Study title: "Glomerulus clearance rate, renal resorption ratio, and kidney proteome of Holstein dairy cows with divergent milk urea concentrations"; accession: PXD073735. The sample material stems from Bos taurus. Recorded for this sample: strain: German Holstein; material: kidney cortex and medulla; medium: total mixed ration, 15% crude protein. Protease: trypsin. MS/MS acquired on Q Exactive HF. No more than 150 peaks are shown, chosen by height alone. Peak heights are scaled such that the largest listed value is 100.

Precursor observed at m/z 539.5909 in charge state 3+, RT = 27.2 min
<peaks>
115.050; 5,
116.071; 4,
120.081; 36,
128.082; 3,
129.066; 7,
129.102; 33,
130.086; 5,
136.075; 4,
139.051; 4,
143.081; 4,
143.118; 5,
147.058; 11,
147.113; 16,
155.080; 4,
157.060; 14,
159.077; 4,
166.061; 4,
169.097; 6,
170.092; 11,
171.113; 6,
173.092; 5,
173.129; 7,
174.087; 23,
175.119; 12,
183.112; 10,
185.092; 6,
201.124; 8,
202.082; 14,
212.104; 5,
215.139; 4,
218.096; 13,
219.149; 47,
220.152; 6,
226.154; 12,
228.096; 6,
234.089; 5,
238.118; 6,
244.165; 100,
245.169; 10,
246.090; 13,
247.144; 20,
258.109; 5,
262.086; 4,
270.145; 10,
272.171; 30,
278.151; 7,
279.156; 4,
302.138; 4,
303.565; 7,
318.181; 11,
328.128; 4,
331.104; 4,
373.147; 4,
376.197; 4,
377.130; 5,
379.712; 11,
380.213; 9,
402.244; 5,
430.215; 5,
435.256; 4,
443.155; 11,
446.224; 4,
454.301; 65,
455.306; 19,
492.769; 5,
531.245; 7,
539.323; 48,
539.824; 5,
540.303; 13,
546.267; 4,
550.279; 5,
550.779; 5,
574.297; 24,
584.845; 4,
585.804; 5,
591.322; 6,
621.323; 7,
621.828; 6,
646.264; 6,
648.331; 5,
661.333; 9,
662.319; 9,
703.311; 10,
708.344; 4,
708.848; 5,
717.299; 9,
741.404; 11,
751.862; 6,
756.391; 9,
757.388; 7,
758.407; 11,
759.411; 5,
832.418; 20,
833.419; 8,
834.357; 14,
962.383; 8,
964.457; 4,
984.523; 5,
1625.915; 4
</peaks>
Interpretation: NSC[Propionamide]AADDKATDPLPK
Conf.: 99%
Runners-up: none in contention
Precursor mass error: -0.2 ppm | Intensity explained: 35% | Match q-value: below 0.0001 | Source protein: Glycine amidinotransferase, mitochondrial (GATM, Q2HJ74) | Species: Bos taurus | Precursor neutral mass: 1615.751 Da | Residues whose order the peaks leave open: A9-D11, P12-L13
Assignments: 147.11 is y1 | 244.17 is y2 | 454.30 is y4 | 741.40 is y7 | 435.26 is y8++ | 984.52 is y9 | 492.77 is y9++ | 550.28 is y10++ | 585.80 is y11++ | 621.32 is y12++ | 708.34 is y13++ | 751.86 is y14++ | 202.08 is b2 | 129.10 is y1-H2O | 130.09 is y1-NH3 | 226.15 is y2-H2O | 174.09 is a2 | 258.11 is int AAD | 245.17 is y2 13C | 455.31 is y4 13C | 550.78 is y10++ 13C | 621.83 is y12++ 13C | 708.85 is y13++ 13C